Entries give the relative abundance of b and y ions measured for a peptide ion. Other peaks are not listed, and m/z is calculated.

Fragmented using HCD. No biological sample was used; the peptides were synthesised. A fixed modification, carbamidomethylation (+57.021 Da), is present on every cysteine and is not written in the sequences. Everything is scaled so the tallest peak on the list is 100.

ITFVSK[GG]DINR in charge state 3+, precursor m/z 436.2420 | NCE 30
175.119 14 y1
215.139 28 b2
289.162 16 y2
380.209 6 y5²⁺
402.246 25 y3
423.725 34 y6²⁺
473.259 20 y7²⁺
517.273 56 y4
546.793 11 y8²⁺
597.317 10 y9²⁺
759.411 20 y5
846.443 100 y6
945.511 37 y7

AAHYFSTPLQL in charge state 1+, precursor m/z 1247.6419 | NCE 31
260.160 11 y2
280.140 100 b3
443.204 81 b4
470.297 29 y4
571.345 10 y5
590.272 69 b5
677.304 27 b6
778.352 26 b7
968.509 5 y8
988.489 11 b9
1105.568 11 y9
1116.547 12 b10

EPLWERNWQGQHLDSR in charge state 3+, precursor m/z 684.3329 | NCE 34
175.119 22 y1
227.103 5 b2
262.151 100 y2
314.164 16 y5²⁺
377.178 15 y3
406.704 4 y7²⁺
490.262 22 y4
620.794 3 y10²⁺
627.321 29 y5
698.845 10 y11²⁺
755.379 8 y6
763.366 23 y12²⁺
781.368 4 b12²⁺
812.401 36 y7
856.406 50 y13²⁺
912.948 29 y14²⁺
925.453 4 b7
940.460 6 y8
961.474 7 y15²⁺
1239.591 4 b9
1240.582 6 y10

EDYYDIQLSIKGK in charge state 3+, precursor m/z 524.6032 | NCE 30
147.113 19 y1
245.077 12 b2
266.676 6 y5²⁺
323.218 5 y6²⁺
332.229 22 y3
387.248 9 y7²⁺
408.140 3 b3
443.790 31 y8²⁺
445.313 17 y4
501.303 77 y9²⁺
532.345 54 y5
582.835 100 y10²⁺
645.429 65 y6
664.366 31 y11²⁺
686.230 9 b5
721.880 8 y12²⁺
773.488 49 y7
886.572 15 y8
1001.599 22 y9

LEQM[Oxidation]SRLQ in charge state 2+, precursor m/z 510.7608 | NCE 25
147.076 16 y1
243.134 85 b2
260.160 12 y2
371.193 19 b3
381.184 39 b6²⁺
389.697 94 y6²⁺
416.262 9 y3
437.726 18 b7²⁺
454.219 20 y7²⁺
503.294 32 y4
518.228 10 b4
605.260 2 b5
650.329 39 y5
761.361 35 b6
778.388 100 y6
874.445 17 b7
907.430 21 y7

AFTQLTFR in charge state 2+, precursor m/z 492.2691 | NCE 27
175.119 5 y1
219.113 32 b2
320.160 9 b3
322.187 9 y2
332.692 4 y5²⁺
383.216 19 y6²⁺
423.235 32 y3
456.751 5 y7²⁺
536.319 57 y4
561.303 2 b5
664.378 39 y5
765.425 100 y6
912.494 2 y7

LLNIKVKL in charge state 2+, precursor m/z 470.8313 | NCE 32
132.102 29 y1
227.175 44 b2
260.197 27 y2
341.218 32 b3
357.747 17 y6²⁺
359.265 14 y3
405.284 2 b7²⁺
414.289 38 y7²⁺
454.302 5 b4
487.360 38 y4
582.397 2 b5
600.444 24 y5
681.466 11 b6
714.487 100 y6
827.571 36 y7

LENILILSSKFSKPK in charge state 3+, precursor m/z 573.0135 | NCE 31
147.113 3 y1
243.134 69 b2
244.166 39 y2
357.177 40 b3
372.261 4 y3
411.248 2 y7²⁺
454.764 9 y8²⁺
459.293 5 y4
470.261 13 b4
511.306 22 y9²⁺
567.848 28 y10²⁺
583.345 6 b5
606.361 12 y5
624.390 73 y11²⁺
629.874 1 b11²⁺
680.932 21 y12²⁺
696.429 2 b6
734.456 4 y6
737.953 100 y13²⁺
802.475 43 y14²⁺
821.488 8 y7
908.520 23 y8
1021.604 27 y9
1134.688 15 y10
1247.772 10 y11

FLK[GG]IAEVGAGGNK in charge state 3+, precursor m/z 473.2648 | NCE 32
147.113 7 y1
223.622 3 y5²⁺
252.132 2 y6²⁺
261.160 15 b2
301.666 2 y7²⁺
318.177 7 y3
375.199 42 y4
408.734 2 b6²⁺
446.236 27 y5
486.779 1 b8²⁺
503.257 100 y6
579.319 2 b11²⁺
602.326 28 y7
616.382 5 b4
687.419 7 b5
731.368 7 y8
802.405 14 y9
816.461 22 b6
915.489 5 y10
972.551 3 b8

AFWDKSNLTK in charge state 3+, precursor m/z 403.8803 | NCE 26
147.113 10 y1
219.113 15 b2
248.160 8 y2
345.711 7 y6²⁺
361.245 2 y3
403.224 23 y7²⁺
496.264 100 y8²⁺
562.320 16 y5
569.798 21 y9²⁺
690.414 16 y6
805.441 21 y7

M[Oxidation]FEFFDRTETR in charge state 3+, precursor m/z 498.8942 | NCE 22
276.167 10 y2
295.111 14 b2
331.683 6 y5²⁺
389.196 10 y6²⁺
424.154 8 b3
462.730 28 y7²⁺
506.257 2 y4
536.265 71 y8²⁺
571.222 1 b4
600.786 100 y9²⁺
610.258 2 b9²⁺
674.320 38 y10²⁺